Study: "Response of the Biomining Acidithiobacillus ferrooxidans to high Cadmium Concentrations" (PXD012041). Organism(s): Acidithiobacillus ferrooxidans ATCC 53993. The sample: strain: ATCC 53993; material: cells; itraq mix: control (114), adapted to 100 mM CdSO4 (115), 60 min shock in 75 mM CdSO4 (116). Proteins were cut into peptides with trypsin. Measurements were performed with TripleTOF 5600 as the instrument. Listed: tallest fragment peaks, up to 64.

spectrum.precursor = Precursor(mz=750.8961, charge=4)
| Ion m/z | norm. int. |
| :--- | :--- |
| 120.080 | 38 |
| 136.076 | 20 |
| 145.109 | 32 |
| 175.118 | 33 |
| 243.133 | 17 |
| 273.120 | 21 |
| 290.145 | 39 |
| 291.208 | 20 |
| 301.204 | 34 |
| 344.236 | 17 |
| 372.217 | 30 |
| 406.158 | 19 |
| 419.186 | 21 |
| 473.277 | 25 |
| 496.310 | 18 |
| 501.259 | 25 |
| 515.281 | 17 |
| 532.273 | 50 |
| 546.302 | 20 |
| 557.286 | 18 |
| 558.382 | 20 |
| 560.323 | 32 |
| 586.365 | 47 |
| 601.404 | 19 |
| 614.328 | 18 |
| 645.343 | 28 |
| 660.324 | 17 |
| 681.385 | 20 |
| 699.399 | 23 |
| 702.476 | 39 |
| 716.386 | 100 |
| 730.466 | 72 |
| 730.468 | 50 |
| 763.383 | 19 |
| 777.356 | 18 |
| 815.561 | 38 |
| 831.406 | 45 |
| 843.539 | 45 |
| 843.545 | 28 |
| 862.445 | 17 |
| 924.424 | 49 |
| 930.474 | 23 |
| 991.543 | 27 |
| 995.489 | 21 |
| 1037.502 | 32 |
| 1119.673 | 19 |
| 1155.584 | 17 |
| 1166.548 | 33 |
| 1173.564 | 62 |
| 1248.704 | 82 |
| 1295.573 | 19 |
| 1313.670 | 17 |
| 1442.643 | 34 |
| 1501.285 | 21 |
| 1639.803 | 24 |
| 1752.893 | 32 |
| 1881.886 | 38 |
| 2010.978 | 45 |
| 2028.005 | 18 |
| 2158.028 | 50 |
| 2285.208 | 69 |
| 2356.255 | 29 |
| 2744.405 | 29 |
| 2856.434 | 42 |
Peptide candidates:
1. (+144.10)-IAK(+144.10)EIFEEIFYRGGEVDAIIEDR 0.99
Mods: an iTRAQ 4-plex tag on the N-terminus and an iTRAQ 4-plex tag on K3
Elemental formula: C131[13C]6H214N32[15N]2O41
Error: -9.8 ppm
Cleavages seen: 15 of 22
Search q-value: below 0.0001
From protein: Aspartyl/glutamyl-tRNA(Asn/Gln) amidotransferase subunit B (gatB, A0A2W1KDT3)
Protein's organism: Acidithiobacillus ferrooxidans
Peaks accounted for:
- imm F, 120.080
- imm Y, 136.076
- whole tag, 145.109
- y(1), 175.118
- int. EI, 243.133
- y(2)-NH3, 273.120
- y(2), 290.145
- int. FEE, 406.158
- y(3), 419.186
- y(4), 532.273
- int. AK(+144.10)EI, 586.365
- a(4), 702.476
- y(6), 716.386
- b(4), 730.468
- a(5), 815.561
- y(7), 831.406
- b(5), 843.545
- y(8), 930.474
- b(7), 1119.673
- y(11)-H2O, 1155.584
- y(11), 1173.564
- b(8), 1248.704
- y(14), 1639.803
- y(15), 1752.893
- y(17), 2010.978
- y(18), 2158.028
- b(17), 2285.208
- b(18), 2356.255